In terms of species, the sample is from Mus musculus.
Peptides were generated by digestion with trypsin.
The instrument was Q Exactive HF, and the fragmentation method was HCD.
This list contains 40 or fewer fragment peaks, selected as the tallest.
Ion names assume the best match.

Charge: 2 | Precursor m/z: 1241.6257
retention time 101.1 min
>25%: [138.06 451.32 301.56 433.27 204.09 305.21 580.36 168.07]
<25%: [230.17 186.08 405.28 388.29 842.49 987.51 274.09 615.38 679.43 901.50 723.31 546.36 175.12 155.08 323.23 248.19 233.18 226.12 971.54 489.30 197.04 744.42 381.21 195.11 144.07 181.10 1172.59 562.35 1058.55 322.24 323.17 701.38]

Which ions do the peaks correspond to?
- 451.32: y1 +K(+304.21)
- 580.36: y2 +E
- 679.43: y3 +V
- 842.49: y4 +Y
- 971.54: y5 +E
- 433.27: b1 +(+304.21)-Q
- 546.36: b2 +L
- 562.35: y2-H2O
- 615.38: b3-H3PO4
- 744.42: b4-H3PO4
- 987.51: b6-H3PO4
- 1058.55: b7-H3PO4
- 1172.59: b8-H3PO4
- 405.28: a1
- 305.21: intact tag

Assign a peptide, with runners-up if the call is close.
1) (+304.21)-QLS(+79.97)EENANLQEYVEK(+304.21)	secure, 99%

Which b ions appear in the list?
b1 and b2.